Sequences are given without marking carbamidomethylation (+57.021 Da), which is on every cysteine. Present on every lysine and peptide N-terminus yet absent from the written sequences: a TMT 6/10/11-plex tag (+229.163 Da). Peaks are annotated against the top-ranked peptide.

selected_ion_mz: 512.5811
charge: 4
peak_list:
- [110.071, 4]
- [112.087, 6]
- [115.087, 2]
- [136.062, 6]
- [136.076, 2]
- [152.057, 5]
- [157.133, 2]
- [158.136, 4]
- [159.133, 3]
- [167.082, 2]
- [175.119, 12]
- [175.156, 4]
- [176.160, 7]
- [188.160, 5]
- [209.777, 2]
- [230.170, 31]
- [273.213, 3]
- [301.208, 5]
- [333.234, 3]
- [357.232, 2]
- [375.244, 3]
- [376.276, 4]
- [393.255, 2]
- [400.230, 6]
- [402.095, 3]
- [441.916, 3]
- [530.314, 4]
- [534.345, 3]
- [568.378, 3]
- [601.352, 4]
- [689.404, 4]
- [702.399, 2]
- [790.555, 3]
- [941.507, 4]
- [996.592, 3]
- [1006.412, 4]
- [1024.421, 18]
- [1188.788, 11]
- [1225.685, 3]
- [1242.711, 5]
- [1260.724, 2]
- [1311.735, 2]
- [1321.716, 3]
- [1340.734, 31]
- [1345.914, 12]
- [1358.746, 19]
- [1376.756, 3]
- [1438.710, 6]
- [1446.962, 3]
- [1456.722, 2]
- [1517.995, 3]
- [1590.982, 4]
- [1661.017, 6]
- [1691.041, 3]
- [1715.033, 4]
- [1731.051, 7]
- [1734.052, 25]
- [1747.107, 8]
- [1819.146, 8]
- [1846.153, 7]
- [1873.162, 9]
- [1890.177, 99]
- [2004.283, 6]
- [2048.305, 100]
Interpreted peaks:
376.276,y1
534.345,y3
1345.914,y6
1446.962,y7
1517.995,y8
1747.107,y11
301.208,b1
530.314,b4
601.352,b5
702.399,b6
273.213,a1
230.170,cleaved tag
Hits:
* ATGAATPKKSAK (0.90)
Formula: C80[13C]16H167N19[15N]4O24 | Explained intensity: 14% | From protein: Histone H1.4 (H1-4, P10412) | Measured neutral mass: 2046.295 Da

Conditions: Sample origin: Homo sapiens. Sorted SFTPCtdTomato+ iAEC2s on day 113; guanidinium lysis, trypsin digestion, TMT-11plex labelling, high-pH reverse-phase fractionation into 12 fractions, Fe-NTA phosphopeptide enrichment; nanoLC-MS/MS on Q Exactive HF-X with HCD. Sample details: strain: SPC2 induced pluripotent stem cell line; material: iPSC-derived alveolar epithelial type 2 cells; time: day 113 of differentiation; medium: CK+DCI medium, 3D Matrigel alveolospheres. Cleavage enzyme: trypsin. MS/MS acquired on Q Exactive HF-X. Note that fragments of known charge are reported as if singly charged.